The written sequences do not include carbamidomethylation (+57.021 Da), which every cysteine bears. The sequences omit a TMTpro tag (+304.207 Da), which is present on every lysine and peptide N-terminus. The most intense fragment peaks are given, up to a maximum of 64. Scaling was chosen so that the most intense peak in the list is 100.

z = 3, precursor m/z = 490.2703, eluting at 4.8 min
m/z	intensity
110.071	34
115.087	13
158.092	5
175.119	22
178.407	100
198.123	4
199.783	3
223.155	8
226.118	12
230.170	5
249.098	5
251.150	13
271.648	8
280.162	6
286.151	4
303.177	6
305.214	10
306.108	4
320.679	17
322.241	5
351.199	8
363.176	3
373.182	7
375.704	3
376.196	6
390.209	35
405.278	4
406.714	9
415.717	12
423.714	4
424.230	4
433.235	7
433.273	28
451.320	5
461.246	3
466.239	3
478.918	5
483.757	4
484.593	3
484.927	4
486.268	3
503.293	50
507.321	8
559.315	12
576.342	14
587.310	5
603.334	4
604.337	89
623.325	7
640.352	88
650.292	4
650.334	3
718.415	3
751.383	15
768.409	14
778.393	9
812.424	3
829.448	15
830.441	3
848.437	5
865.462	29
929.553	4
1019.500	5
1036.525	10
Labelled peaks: 175.119 -> y1, 303.177 -> y2, 390.209 -> y3, 503.293 -> y4, 640.352 -> y5, 320.679 -> y5++, 768.409 -> y6, 865.462 -> y7, 433.235 -> y7++, 1036.525 -> y9, 433.273 -> b1, 604.337 -> b3, 829.448 -> b5, 483.757 -> b6++, 158.092 -> y1-NH3, 286.151 -> y2-NH3, 373.182 -> y3-NH3, 486.268 -> y4-NH3, 623.325 -> y5-NH3, 751.383 -> y6-NH3, 375.704 -> y6-H2O++, 376.196 -> y6-NH3++, 848.437 -> y7-NH3, 424.230 -> y7-H2O++, 1019.500 -> y9-NH3, 587.310 -> b3-NH3, 812.424 -> b5-NH3, 405.278 -> a1, 576.342 -> a3, 484.593 -> precursor-NH3+++, 198.123 -> internal-PQ-CO, 223.155 -> internal-HL-CO, 226.118 -> internal-PQ, 251.150 -> internal-HL, 363.176 -> internal-PQH, 466.239 -> internal-QHLS, 110.071 -> imm(H), 305.214 -> cleaved tag, 484.927 -> precursor-NH3+++ iso1
Possible peptides:
- QGNPQHLSQR 99%
PTMs: only the fixed ones
Formula: C55[13C]7H102N20[15N]2O19
Matched intensity: 71%
Cleavages seen: 8 of 9
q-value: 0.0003
Protein: B-cell lymphoma/leukemia 11B (BCL11B, Q9C0K0)
Position in protein: 6-15
Species: Homo sapiens
Neutral mass: 1467.789 Da

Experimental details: The sample was sourced from Homo sapiens. Proteins were subjected to digestion with trypsin. Which instrument and fragmentation? Orbitrap Fusion Lumos and HCD.